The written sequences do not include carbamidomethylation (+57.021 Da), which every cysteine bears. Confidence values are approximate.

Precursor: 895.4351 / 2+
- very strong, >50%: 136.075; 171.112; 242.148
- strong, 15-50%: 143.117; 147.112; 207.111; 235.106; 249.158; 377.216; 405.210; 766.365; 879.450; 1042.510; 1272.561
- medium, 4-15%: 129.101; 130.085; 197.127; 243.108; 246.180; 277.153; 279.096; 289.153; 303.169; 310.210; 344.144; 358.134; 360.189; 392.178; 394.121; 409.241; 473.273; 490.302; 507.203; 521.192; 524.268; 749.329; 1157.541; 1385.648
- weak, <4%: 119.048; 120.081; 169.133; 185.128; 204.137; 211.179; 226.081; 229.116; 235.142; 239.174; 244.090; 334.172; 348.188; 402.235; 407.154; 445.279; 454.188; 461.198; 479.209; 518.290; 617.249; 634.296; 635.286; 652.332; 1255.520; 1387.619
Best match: GLAYIDDYLNQDYVK
Conf.: 99%
Mods: none | Mass error: -0.8 ppm | Share of listed intensity explained: 86% | Bonds covered: 12 of 14 | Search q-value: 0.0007 | Order not shown by the fragments: G1-L2, N10-Q11
Assigned peaks:
b3: 242.148
immonium Y: 136.075
b2: 171.112
a2: 143.117
y10: 1272.561
a4: 377.216
internal-AY-CO: 207.111
y6: 766.365
internal-YI-CO: 249.158
b4: 405.210
y7: 879.450
y1: 147.112
internal-AY: 235.106
y8: 1042.510
y11: 1385.648
y3: 409.241
y4: 524.268
internal-DDY: 394.121
y1-NH3: 130.085
internal-YI: 277.153
y9: 1157.541
y2: 246.180
internal-YIDD: 507.203
y1-H2O: 129.101
a5: 490.302
internal-YID: 392.178
internal-NQ: 243.108
internal-DY: 279.096
internal-NQD: 358.134
internal-IDD: 344.144
internal-NQDY: 521.192
internal-LAY: 348.188
internal-QDY: 407.154
internal-QD: 244.090
b5: 518.290
internal-ID: 229.116
internal-LA: 185.128

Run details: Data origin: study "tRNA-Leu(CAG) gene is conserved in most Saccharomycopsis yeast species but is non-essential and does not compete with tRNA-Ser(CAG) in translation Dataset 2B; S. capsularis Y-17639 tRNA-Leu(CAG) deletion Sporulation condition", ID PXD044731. The sample analysed here came from Saccharomycopsis capsularis. Recorded for this sample: strain: NRRL Y-17639; genotype: tRNA-Leu(CAG) deletion; material: cells; treatment: sporulation condition; medium: YM agar; time: 24 days at 25 °C. The proteins were cleaved with trypsin. MS instrument: Q Exactive. Peaks come from MaxQuant's processed lists, in which most multiply charged fragments are given as 1+.